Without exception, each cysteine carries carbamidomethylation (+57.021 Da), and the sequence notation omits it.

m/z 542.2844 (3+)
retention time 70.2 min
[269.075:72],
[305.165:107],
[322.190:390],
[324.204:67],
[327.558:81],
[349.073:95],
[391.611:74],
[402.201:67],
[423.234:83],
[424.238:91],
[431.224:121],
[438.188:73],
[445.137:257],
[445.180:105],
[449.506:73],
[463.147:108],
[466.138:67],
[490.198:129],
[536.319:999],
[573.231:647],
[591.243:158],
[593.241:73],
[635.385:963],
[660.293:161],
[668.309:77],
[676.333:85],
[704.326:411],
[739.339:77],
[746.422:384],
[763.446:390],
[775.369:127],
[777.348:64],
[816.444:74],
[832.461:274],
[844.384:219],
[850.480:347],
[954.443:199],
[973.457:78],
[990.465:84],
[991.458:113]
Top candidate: KDDMTLASQVLTFR
How sure: firm
Explained intensity: 73%; Bond coverage: 9 of 13; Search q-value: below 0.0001; Residues whose order the peaks leave open: K1-M4, F13-R14
Fragment ions:
305.165  y2-NH3
322.190  y2
423.234  y3
463.147  int DDMT
490.198  b4
536.319  y4
573.231  b5-H2O
591.243  b5
635.385  y5
676.333  a6
704.326  b6
746.422  y6-NH3
763.446  y6
775.369  b7
832.461  y7-H2O
844.384  b8-H2O
850.480  y7
990.465  b9

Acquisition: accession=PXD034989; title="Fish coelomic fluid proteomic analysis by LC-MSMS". Digestion protease: trypsin. Measurements were performed with timsTOF Pro as the instrument.